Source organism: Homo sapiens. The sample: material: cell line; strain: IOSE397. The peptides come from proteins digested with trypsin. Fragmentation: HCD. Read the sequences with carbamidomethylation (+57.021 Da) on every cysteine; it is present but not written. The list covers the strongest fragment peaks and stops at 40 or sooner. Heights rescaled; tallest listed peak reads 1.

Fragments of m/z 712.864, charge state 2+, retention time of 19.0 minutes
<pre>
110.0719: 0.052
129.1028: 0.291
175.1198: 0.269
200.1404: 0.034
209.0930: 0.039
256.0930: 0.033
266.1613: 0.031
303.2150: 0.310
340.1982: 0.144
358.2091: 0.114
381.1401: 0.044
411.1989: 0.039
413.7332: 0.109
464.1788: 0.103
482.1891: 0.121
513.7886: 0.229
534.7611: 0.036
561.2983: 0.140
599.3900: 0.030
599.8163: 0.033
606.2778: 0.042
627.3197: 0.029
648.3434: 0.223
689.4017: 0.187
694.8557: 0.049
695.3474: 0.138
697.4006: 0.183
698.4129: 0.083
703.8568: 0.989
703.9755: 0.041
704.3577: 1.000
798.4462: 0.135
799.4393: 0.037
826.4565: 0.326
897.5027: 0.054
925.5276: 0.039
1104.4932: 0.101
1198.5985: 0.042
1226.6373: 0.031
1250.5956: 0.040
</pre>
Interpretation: EPGDTVHKEEKR [99%]
PTMs: none
Bonds covered: 9 of 11
Source protein: p21-activated protein kinase-interacting protein 1 (PAK1IP1, Q9NWT1)
Location: 333-344
Peak assignments:
<pre>
110.0719: 0.052 imm(H)
129.1028: 0.291 none
175.1198: 0.269 y1
200.1404: 0.034 none
209.0930: 0.039 b2-H2O
256.0930: 0.033 none
266.1613: 0.031 int. HK
303.2150: 0.310 y2
340.1982: 0.144 none
358.2091: 0.114 none
381.1401: 0.044 b4-H2O
411.1989: 0.039 none
413.7332: 0.109 y6^2
464.1788: 0.103 none
482.1891: 0.121 b5-H2O
513.7886: 0.229 y8^2
534.7611: 0.036 none
561.2983: 0.140 y4
599.3900: 0.030 none
599.8163: 0.033 y10^2
606.2778: 0.042 none
627.3197: 0.029 none
648.3434: 0.223 y11^2
689.4017: 0.187 y5
694.8557: 0.049 none
695.3474: 0.138 none
697.4006: 0.183 none
698.4129: 0.083 none
703.8568: 0.989 p-H2O^2
703.9755: 0.041 none
704.3577: 1.000 p-NH3^2
798.4462: 0.135 none
799.4393: 0.037 none
826.4565: 0.326 y6
897.5027: 0.054 none
925.5276: 0.039 y7
1104.4932: 0.101 b10-H2O
1198.5985: 0.042 none
1226.6373: 0.031 none
1250.5956: 0.040 b11
</pre>